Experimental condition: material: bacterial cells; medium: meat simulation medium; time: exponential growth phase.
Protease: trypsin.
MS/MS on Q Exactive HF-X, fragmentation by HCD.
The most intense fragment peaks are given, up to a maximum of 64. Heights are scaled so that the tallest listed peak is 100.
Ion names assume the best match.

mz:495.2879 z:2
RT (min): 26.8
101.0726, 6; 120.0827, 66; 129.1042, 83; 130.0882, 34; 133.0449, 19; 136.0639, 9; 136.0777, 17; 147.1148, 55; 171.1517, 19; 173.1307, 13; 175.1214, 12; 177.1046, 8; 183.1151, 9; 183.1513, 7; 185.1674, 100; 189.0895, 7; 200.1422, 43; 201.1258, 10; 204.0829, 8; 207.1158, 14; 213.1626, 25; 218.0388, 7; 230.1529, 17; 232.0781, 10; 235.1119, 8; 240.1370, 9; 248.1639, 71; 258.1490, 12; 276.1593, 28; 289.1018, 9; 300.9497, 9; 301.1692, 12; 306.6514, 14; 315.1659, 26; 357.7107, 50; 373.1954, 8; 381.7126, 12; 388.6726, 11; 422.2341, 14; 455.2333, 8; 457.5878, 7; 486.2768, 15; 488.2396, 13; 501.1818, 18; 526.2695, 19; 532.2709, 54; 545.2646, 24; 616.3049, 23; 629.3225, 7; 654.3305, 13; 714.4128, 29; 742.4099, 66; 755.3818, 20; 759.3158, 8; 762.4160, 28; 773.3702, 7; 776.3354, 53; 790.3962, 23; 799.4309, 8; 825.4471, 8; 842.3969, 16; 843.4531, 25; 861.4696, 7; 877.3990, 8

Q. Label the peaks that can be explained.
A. {"120.0827": "imm. F", "129.1042": "y1-H2O", "130.0882": "y1-NH3", "147.1148": "y1", "230.1529": "y2-H2O", "248.1639": "y2", "306.6514": "b5-NH3²⁺", "315.1659": "b5²⁺", "422.2341": "b7²⁺", "486.2768": "parent-H2O²⁺", "532.2709": "b4", "629.3225": "b5", "714.4128": "a6", "742.4099": "b6", "825.4471": "b7-H2O", "843.4531": "b7"}

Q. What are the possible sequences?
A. FNRNPITK (good, 95%)

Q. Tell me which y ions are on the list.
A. y1 and y2.

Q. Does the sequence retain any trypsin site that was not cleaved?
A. Missed after R3; count 1.